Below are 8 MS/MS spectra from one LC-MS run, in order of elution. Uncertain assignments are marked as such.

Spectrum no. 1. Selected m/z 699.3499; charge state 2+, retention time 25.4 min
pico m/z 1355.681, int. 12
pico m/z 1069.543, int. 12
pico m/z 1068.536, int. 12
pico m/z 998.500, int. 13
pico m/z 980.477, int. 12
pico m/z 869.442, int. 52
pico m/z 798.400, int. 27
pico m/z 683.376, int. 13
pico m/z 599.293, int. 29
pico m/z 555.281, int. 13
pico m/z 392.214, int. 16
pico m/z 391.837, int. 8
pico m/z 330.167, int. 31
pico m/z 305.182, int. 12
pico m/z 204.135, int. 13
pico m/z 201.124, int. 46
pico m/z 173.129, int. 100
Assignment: unidentified

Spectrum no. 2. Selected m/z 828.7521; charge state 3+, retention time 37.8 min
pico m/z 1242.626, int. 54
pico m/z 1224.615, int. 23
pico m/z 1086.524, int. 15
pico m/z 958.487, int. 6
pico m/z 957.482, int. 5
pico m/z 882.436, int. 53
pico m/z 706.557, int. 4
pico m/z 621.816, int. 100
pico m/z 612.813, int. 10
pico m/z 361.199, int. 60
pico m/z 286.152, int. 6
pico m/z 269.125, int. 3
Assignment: none found

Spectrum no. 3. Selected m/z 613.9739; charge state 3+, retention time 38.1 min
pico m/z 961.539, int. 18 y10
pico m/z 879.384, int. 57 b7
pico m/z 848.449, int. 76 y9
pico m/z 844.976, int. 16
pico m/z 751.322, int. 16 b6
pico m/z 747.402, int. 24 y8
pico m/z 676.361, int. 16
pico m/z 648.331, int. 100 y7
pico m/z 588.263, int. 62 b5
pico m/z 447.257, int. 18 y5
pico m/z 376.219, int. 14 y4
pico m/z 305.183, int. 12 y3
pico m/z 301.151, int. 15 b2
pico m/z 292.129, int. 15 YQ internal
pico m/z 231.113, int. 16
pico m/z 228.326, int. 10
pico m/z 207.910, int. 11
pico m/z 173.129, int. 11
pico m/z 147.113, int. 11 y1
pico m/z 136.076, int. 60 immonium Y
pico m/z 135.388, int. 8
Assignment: (+57.02)-KDTGEYQLTVSNAAGTK
Confidence in the match: more likely than not, 70%
Also possible: none in contention

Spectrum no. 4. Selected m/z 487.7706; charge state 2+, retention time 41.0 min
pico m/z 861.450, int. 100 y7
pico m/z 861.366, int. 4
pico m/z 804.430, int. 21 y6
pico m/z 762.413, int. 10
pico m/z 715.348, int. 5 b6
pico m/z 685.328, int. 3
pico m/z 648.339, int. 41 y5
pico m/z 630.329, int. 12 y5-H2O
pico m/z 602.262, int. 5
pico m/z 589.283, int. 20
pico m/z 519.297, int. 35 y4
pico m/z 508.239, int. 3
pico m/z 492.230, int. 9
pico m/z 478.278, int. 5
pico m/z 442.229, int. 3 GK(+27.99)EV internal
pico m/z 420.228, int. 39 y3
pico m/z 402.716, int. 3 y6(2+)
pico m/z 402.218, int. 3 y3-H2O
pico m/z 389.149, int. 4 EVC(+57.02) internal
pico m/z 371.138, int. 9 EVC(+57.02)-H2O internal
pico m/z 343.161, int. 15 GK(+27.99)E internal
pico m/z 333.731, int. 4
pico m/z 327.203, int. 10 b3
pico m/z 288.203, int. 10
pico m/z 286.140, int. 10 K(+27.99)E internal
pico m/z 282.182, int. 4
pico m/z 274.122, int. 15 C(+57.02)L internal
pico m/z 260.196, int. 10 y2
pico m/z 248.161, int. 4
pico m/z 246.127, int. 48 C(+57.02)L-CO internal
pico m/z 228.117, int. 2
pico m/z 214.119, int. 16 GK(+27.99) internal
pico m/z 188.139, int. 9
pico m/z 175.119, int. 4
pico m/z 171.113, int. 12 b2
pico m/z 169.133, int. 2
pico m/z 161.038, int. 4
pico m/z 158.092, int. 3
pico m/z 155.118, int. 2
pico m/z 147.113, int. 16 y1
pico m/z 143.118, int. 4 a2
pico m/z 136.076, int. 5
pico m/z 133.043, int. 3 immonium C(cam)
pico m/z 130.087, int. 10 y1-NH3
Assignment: LGK(+27.99)EVC(+57.02)LK
Confidence in the match: highly likely, 90%
Also possible: none in contention

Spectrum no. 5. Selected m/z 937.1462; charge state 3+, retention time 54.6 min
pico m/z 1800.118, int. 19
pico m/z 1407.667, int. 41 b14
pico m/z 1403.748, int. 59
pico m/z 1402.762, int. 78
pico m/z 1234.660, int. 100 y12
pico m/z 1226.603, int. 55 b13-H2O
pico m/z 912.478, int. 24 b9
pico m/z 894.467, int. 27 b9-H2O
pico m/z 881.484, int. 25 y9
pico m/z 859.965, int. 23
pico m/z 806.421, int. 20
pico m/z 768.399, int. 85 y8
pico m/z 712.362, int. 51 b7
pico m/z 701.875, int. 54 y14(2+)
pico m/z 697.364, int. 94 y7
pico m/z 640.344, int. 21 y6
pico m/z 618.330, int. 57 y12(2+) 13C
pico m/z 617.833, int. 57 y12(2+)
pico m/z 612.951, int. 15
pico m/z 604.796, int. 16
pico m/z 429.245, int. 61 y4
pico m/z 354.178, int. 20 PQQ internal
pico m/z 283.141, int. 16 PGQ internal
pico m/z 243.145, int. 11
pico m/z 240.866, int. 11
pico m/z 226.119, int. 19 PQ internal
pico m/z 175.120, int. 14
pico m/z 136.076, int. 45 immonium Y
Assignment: STVSSHITVSSSAYPAPQQLAGPNPGQK
Confidence in the match: highly likely, 90%
Also possible: none in contention

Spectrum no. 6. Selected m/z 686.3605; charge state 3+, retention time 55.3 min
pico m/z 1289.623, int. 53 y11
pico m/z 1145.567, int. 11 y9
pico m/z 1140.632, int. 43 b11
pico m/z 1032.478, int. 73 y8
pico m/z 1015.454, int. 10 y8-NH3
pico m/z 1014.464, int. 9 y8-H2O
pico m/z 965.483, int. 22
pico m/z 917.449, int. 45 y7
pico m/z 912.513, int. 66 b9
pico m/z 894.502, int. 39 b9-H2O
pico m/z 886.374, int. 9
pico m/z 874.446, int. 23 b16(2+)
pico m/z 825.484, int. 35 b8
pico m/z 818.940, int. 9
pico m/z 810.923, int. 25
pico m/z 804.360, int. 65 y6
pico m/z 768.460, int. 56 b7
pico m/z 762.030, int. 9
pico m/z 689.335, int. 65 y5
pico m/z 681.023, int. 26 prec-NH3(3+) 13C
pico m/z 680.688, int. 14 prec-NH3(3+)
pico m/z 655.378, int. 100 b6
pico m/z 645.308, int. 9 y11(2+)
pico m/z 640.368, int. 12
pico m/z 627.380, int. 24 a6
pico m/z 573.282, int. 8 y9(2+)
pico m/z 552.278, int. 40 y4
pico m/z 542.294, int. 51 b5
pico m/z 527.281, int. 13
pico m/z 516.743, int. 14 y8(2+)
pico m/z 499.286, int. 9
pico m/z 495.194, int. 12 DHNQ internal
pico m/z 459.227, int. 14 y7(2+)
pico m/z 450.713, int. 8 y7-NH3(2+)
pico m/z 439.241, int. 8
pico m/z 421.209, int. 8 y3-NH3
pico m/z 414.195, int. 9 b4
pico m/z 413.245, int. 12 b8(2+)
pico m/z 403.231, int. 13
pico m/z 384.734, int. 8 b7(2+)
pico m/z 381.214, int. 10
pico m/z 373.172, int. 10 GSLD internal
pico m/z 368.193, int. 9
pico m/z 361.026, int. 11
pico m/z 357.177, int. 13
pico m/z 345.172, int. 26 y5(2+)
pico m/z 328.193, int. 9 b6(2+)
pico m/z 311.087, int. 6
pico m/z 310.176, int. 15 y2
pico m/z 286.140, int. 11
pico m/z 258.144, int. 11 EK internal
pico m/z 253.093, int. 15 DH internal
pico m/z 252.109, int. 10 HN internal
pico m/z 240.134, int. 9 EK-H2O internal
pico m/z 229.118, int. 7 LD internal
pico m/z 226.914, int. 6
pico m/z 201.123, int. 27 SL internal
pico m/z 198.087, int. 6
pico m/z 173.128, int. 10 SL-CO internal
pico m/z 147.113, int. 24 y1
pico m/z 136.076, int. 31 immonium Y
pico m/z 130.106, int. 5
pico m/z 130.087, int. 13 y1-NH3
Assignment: (+27.99)-KGAEKLLGSLDIDHNQYK
Confidence in the match: about even, 45%
Also possible: KGAEK(+27.99)LLGSLDIDHNQYK (about even, 40%)
The doubt is over which residue is modified.

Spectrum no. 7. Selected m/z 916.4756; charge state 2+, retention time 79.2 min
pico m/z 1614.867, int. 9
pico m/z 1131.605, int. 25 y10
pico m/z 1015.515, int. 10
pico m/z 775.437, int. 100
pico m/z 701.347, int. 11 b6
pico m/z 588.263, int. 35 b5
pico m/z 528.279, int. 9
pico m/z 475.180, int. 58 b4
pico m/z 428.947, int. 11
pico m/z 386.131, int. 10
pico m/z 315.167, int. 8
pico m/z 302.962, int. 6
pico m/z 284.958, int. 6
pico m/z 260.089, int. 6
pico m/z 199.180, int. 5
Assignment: (+27.99)-DSIMILQTQLDSAIQK
Confidence in the match: less likely, 35%
Also possible: none in contention

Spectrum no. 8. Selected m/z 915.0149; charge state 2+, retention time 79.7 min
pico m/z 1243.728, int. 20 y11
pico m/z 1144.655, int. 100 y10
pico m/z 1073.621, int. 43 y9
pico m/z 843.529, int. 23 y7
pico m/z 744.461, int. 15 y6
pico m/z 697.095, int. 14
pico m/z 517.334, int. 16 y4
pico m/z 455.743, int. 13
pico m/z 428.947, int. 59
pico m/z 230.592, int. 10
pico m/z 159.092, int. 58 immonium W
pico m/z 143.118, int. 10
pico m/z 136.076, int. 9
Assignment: LAWTNVATEVQVTK(+27.99)LK
Confidence in the match: less likely, 35%
Also possible: none in contention

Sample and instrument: Species sampled: Mus musculus. Laser microdissection of type I and II soleus fiber sarcoplasm; formic acid lysis, reduction/alkylation, tryptic digestion; ~200 ng peptides on UltiMate 3000 nano LC coupled to Q Exactive, label-free DDA; Mascot search, spectral counting. Sample details: material: soleus muscle fiber sarcoplasm, laser-microdissected; extract: tryptic digest. The sample was digested using trypsin. Instrument: Q Exactive.